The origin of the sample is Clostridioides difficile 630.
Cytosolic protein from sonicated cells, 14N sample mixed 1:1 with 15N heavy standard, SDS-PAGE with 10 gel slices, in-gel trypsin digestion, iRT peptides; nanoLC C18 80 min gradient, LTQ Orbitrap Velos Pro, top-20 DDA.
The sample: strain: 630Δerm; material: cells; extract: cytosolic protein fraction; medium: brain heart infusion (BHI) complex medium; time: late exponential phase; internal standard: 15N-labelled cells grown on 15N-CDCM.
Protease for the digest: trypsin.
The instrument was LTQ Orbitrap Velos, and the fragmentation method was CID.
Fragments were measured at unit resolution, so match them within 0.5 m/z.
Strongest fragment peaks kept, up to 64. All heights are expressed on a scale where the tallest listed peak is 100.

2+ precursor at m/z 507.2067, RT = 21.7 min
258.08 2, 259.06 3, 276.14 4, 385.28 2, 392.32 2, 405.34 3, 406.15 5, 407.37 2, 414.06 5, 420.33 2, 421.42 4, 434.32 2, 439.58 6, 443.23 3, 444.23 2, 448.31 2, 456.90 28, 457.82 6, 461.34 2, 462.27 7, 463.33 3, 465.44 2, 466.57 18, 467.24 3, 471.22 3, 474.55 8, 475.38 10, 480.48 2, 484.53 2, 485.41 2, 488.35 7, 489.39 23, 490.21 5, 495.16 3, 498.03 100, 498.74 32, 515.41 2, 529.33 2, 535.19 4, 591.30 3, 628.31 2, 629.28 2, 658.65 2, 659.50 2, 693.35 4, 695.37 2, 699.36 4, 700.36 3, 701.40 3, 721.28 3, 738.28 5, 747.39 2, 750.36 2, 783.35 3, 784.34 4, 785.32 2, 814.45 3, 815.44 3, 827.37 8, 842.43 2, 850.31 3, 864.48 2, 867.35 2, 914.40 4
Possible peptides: {"QM[Oxidation]M[Oxidation]EWEK": "99%"}
Molecular formula: C42H64N10O15S2; Calculated monoisotopic mass: 1012.3994 Da; Matched intensity: 32%; Bonds covered: 3 of 6; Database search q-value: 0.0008; Protein: GTP diphosphokinase (relA, Q183H8); Position in protein: 363-369; Order not shown by the fragments: W5-K7
Ion assignments:
462.27,y3+
591.30,y4+
443.23,y6++
259.06,b2-NH3+
406.15,b3-NH3+
535.19,b4-NH3+
850.31,b6-NH3+
498.03,parent-H2O++